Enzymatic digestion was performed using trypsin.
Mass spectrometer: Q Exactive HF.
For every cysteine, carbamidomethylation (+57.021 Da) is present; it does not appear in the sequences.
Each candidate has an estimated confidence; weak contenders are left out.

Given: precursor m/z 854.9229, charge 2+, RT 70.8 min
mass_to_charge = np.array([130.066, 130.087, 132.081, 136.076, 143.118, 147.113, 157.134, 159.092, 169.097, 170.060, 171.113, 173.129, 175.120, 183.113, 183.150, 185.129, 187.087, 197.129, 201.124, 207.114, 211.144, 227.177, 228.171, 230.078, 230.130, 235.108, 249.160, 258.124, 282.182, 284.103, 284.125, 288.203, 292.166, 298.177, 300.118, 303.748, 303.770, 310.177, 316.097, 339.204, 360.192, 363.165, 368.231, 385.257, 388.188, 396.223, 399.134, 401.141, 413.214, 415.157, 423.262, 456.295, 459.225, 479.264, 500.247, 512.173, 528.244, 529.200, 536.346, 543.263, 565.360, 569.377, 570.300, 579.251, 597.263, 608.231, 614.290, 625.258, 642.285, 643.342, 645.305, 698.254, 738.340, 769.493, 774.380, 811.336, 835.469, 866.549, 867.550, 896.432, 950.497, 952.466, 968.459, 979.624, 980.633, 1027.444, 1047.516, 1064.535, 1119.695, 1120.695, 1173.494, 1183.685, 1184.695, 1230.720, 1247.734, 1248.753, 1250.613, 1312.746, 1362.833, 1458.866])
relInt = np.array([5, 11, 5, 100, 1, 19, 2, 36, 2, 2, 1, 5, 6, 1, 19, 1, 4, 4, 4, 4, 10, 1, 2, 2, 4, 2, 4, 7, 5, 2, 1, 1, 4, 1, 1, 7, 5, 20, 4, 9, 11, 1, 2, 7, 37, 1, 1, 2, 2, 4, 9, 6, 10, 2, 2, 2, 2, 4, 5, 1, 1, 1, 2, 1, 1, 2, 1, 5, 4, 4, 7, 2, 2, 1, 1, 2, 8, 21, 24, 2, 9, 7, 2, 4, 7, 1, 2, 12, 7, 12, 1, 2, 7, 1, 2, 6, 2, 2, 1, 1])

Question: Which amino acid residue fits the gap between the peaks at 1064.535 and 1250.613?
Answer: Spacing 186.078 -> tryptophan (W), residue mass 186.079.

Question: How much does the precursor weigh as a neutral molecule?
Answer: 1707.831 Da. Working: subtract the proton mass 1.00728 from the m/z, then multiply by 2.

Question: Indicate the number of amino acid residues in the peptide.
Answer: Residue count: 14.

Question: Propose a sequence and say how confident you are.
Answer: [Gln->pyro-Glu]-QLYAWNDGNQIIYK
ID confidence: 99%
Other possibilities: n/a

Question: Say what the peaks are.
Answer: 130.087 is y(1)-NH3, 136.076 is immonium Y, 147.113 is y(1), 159.092 is immonium W, 197.129 is a(2), 207.114 is b(2)-H2O, 227.177 is internal-II, 230.078 is internal-ND, 230.130 is internal-AW-CO, 235.108 is internal-YA, 258.124 is internal-AW, 292.166 is y(2)-H2O, 310.177 is y(2), 360.192 is a(3), 388.188 is b(3), 401.141 is internal-NDGN, 413.214 is internal-GNQI, 415.157 is internal-DGNQ, 423.262 is y(3), 459.225 is b(4), 536.346 is y(4), 645.305 is b(5), 835.469 is y(7), 950.497 is y(8), 1047.516 is y(9)-NH3, 1064.535 is y(9), 1173.494 is b(10), 1250.613 is y(10)
Likely interfering peptide: IAPLQGM[Oxidation]LPSLLAPLR (2+, m/z 853.51): 175.120 is y(1), 185.129 is b(2), 282.182 is b(3), 288.203 is y(2), 385.257 is y(3), 456.295 is y(4), 569.377 is y(5), 769.493 is y(7), 866.549 is y(8), 1183.685 is y(11)